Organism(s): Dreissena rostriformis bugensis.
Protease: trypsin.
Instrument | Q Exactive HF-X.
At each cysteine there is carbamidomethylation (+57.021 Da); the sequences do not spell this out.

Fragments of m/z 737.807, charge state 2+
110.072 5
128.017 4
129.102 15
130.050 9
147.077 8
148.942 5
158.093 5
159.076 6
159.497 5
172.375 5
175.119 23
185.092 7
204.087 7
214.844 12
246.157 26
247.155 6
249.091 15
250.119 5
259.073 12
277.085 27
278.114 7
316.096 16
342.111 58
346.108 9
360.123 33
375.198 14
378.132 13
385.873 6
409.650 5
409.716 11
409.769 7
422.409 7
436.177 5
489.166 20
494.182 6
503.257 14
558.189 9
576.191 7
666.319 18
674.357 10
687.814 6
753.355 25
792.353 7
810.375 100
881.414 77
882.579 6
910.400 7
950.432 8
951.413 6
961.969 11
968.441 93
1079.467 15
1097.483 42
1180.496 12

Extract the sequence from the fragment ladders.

The precursor at m/z 737.807 with charge 2+ has a neutral mass of 1473.599 Da.

y series read C-terminus first; origin at water plus a proton (19.018):
y1 175.119: +156.101 = R
y2 246.157: +71.038 = A
y3 375.198: +129.041 = E
y4 503.257: +128.059 = Q
y5 666.319: +163.062 = Y
y6 753.355: +87.036 = S
y7 810.375: +57.020 = G
y8 881.414: +71.039 = A
y9 968.441: +87.027 = S
y10 1097.483: +129.042 = E
Interval from the last y ion to the full peptide (MH+): 377.12 = an unread stretch

That gives [377.12 Da]ESAGSYQEAR; these steps do not settle the rest.

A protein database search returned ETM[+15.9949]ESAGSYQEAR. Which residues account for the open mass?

377.12 = ETM[+15.9949] (calculated 377.126)
Its calculated mass is 1473.604 Da, and the precursor gives 1473.599.

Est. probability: 98%
Marked peaks: y7 810.38, y9 968.44, y8 881.41, y10 1097.48, b3-H2O 360.12, int(M[+15.9949]E) 277.09, y2 246.16, y6 753.36, y1 175.12, b4-H2O 489.17, y5 666.32, y10-H2O 1079.47, int(TM[+15.9949]) 249.09, y3 375.20, y4 503.26, b3 378.13, int(M[+15.9949]E-H2O) 259.07, y9-H2O 950.43, b5-H2O 576.19, y7-H2O 792.35, y9-NH3 951.41, int(SA) 159.08, y1-NH3 158.09